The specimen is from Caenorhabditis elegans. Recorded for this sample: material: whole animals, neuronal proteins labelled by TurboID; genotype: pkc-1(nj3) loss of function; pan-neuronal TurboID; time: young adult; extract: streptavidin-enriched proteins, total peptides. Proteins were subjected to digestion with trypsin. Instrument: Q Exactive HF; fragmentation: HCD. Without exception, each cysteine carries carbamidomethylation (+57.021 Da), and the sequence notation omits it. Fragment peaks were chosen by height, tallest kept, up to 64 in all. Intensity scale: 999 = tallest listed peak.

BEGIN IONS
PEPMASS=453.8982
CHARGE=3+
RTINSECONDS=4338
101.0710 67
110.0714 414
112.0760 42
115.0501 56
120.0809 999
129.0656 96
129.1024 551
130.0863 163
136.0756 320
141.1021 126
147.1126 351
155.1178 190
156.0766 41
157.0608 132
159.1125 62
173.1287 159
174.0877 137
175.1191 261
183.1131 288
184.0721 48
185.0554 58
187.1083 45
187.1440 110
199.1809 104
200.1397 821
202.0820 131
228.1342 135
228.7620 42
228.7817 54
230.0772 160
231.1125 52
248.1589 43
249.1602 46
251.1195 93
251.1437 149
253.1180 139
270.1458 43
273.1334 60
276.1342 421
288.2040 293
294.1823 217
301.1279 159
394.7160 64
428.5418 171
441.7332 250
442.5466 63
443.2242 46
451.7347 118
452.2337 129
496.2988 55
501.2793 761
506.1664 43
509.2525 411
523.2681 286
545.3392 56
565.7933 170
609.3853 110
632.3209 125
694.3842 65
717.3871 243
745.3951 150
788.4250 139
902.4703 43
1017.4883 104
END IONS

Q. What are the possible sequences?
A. NSIYHNSHLFK
Certainty: 99%
Other possibilities: n/a

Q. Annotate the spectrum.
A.
120.0809  F immonium
129.1024  y1-H2O
110.0714  H immonium
147.1126  y1
136.0756  Y immonium
523.2681  y8²⁺
441.7332  y7²⁺
294.1823  y2
130.0863  y1-NH3
745.3951  y6
174.0877  a2
202.0820  b2
185.0554  b2-NH3
184.0721  b2-H2O

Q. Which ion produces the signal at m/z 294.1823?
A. m/z 294.1823 is y2: the last 2 residues (FK), charge 1+.

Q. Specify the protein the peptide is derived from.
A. Protein arginine N-methyltransferase 1 (prmt-1, Q9U2X0), residues 52 to 62.

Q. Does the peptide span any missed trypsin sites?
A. None.

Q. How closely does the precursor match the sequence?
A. Taking 453.8983 as the calculated m/z, the error equals -0.3 ppm.